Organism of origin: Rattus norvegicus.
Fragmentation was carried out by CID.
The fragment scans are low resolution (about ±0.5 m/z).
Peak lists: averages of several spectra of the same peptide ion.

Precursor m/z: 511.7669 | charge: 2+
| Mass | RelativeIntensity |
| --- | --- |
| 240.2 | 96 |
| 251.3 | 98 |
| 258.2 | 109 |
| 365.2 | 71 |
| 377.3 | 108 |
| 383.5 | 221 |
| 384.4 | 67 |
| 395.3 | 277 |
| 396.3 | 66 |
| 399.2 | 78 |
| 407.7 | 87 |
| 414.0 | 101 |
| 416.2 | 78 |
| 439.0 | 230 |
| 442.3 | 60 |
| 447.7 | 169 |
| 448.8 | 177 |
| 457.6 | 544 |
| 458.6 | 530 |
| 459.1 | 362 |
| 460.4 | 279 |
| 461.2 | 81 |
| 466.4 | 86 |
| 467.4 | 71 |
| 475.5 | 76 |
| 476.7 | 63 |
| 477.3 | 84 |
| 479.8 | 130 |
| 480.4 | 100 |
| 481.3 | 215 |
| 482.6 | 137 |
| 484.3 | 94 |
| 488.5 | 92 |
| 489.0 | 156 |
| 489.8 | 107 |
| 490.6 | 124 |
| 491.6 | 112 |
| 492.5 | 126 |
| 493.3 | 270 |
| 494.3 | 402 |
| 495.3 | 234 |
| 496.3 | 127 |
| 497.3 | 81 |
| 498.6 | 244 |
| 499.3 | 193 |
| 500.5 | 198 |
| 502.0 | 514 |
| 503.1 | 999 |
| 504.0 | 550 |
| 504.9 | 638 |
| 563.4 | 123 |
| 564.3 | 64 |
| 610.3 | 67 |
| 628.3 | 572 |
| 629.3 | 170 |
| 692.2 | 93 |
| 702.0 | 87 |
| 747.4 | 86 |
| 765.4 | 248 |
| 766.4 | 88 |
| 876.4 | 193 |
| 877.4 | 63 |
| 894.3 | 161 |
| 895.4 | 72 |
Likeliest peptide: KEHPAPSEK
Match confidence: 0.99
PTMs: none
Molecular formula: C44H71N13O15
Theoretical neutral mass: 1021.5193 Da
Cleavages seen: 6 of 8
Protein match: Triadin (Trdn, Q9QX75)
Protein positions: 410-418
Fragment assignments: 460.4 = y4, 628.3 = y6, 765.4 = y7, 894.3 = y8, 447.7 = y8++, 258.2 = b2, 395.3 = b3, 563.4 = b5, 747.4 = b7, 876.4 = b8, 442.3 = y4-H2O, 610.3 = y6-H2O, 240.2 = b2-H2O, 377.3 = b3-H2O, 503.1 = precursor-H2O++, 396.3 = b3 iso1, 461.2 = y4 iso1, 629.3 = y6 iso1, 766.4 = y7 iso1, 895.4 = y8 iso1